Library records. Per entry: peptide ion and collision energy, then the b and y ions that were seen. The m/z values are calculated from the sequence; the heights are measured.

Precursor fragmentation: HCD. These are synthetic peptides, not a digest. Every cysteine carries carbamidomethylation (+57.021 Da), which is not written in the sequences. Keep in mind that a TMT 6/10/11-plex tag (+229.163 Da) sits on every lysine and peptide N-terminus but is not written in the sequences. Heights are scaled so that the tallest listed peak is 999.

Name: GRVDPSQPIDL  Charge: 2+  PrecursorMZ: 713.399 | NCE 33
132.102 -- 10 <y1> / 247.129 -- 60 <y2> / 360.213 -- 20 <y3> / 377.724 -- 10 <b5++> / 421.240 -- 40 <b6++> / 443.293 -- 20 <b2> / 457.266 -- 360 <y4> / 485.269 -- 380 <b7++> /
533.796 -- 380 <b8++> / 585.324 -- 20 <y5> / 590.338 -- 400 <b9++> / 647.851 -- 999 <b10++> / 657.388 -- 909 <b4> / 769.409 -- 200 <y7> / 841.473 -- 40 <b6> / 969.531 -- 220 <b7> /
1179.668 -- 10 <b9>

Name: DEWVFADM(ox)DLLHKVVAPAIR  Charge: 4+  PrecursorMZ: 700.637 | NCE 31
175.119 -- 220 <y1> / 345.197 -- 50 <b1> / 407.266 -- 190 <y9+++> / 444.961 -- 30 <y10+++> / 456.293 -- 150 <y4> / 474.240 -- 120 <b2> / 482.655 -- 90 <y11+++> / 527.330 -- 210 <y5> /
541.866 -- 480 <y8++> / 570.010 -- 140 <y13+++> / 608.352 -- 60 <y14+++> / 610.395 -- 889 <y9++> / 626.398 -- 300 <y6> / 632.031 -- 70 <y15+++> / 660.319 -- 470 <b3> / 666.938 -- 529 <y10++> /
681.054 -- 80 <y16+++> / 692.361 -- 340 <b13+++> / 723.480 -- 190 <y11++> / 725.383 -- 130 <b14+++> / 725.467 -- 210 <y7> / 758.406 -- 230 <b15+++> / 759.387 -- 999 <b4> / 780.993 -- 280 <y12++> /
854.511 -- 140 <y13++> / 859.408 -- 100 <b12++> / 906.456 -- 320 <b5> / 912.024 -- 230 <y14++> / 947.543 -- 240 <y15++> / 977.493 -- 190 <b6> / 1021.077 -- 160 <y16++> / 1092.520 -- 230 <b7> /
1354.582 -- 100 <b9> / 1467.666 -- 40 <b10> / 1580.750 -- 50 <b11>

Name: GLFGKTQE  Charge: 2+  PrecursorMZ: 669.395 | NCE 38
287.192 -- 919 <b1> / 400.276 -- 999 <b2> / 481.315 -- 549 <b5++> / 531.839 -- 619 <b6++> / 547.344 -- 779 <b3> / 595.869 -- 769 <b7++> / 604.366 -- 430 <b4> / 734.425 -- 250 <y4> /
791.446 -- 769 <y5> / 938.514 -- 719 <y6> / 1051.599 -- 340 <y7>

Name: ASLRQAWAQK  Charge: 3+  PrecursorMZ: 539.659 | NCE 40
252.671 -- 20 <y2++> / 301.207 -- 240 <b1> / 329.216 -- 430 <b4++> / 376.276 -- 759 <y1> / 381.229 -- 20 <y4++> / 388.239 -- 380 <b2> / 393.245 -- 110 <b5++> / 428.764 -- 110 <b6++> /
501.323 -- 350 <b3> / 504.334 -- 629 <y2> / 521.803 -- 150 <b7++> / 557.322 -- 120 <b8++> / 558.827 -- 30 <y7++> / 575.371 -- 999 <y3> / 621.351 -- 160 <b9++> / 657.424 -- 170 <b4> /
658.885 -- 130 <y9++> / 761.451 -- 400 <y4> / 785.483 -- 30 <b5> / 832.488 -- 200 <y5> / 856.520 -- 60 <b6> / 960.546 -- 140 <y6> / 1042.599 -- 50 <b7> / 1113.637 -- 60 <b8> /
1241.695 -- 50 <b9>

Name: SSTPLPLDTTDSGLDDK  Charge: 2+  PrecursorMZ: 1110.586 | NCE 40
317.202 -- 430 <b1> / 376.276 -- 999 <y1> / 404.234 -- 629 <b2> / 491.303 -- 599 <y2> / 505.282 -- 879 <b3> / 606.330 -- 200 <y3> / 715.419 -- 420 <b5> / 719.414 -- 80 <y4> /
776.435 -- 120 <y5> / 863.467 -- 330 <y6> / 978.494 -- 70 <y7> / 1040.583 -- 70 <b8> / 1079.542 -- 60 <y8> / 1180.589 -- 100 <y9> / 1295.616 -- 50 <y10> / 1505.753 -- 60 <y12>

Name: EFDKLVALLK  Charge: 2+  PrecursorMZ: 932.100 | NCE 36
359.213 -- 110 <b1> / 376.276 -- 470 <y1> / 489.360 -- 250 <y2> / 506.281 -- 60 <b2> / 595.863 -- 70 <b6++> / 602.444 -- 110 <y3> / 621.308 -- 450 <b3> / 621.949 -- 999 <y7++> /
631.381 -- 230 <b7++> / 673.481 -- 420 <y4> / 687.924 -- 250 <b8++> / 752.997 -- 220 <y9++> / 772.549 -- 210 <y5> / 885.633 -- 110 <y6> / 978.566 -- 210 <b4> / 1091.650 -- 350 <b5> /
1190.719 -- 310 <b6> / 1242.891 -- 180 <y7> / 1261.756 -- 340 <b7> / 1374.840 -- 230 <b8> / 1487.924 -- 210 <b9> / 1504.987 -- 70 <y9>